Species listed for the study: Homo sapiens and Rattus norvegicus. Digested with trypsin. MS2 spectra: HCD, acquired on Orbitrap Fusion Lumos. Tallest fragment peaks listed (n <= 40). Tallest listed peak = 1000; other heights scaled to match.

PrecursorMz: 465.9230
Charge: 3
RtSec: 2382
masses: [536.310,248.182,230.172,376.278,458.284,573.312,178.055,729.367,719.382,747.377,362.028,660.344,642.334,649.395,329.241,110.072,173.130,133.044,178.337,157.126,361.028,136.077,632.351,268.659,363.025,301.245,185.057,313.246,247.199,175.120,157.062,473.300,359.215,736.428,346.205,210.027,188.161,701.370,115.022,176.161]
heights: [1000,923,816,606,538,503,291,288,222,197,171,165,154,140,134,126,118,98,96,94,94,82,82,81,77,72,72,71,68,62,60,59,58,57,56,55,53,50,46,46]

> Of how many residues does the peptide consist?
It contains 7 residues.

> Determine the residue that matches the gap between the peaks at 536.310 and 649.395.
Between the peaks lies a gap of 113.085, matching leucine or isoleucine (L/I), for which the residue mass is 113.084.

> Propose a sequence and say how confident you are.
[TMT6plex]-K[Succinyl]DSSLC[Carbamidomethyl]K[TMT6plex] (0.90)

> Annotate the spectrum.
y2+ 536.310, whole tag 230.172, y1+ 376.278, b1+ 458.284, b2+ 573.312, b4-H2O+ 729.367, a4+ 719.382, b4+ 747.377, b3+ 660.344, b3-H2O+ 642.334, y3+ 649.395, imm C(cam) 133.044, a3+ 632.351, y2++ 268.659, y4+ 736.428

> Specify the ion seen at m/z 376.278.
The peak at m/z 376.278 is y1+: the last residue (K), charge 1+.

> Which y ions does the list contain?
y1, y2, y3 and y4.

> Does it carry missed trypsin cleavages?
It has none.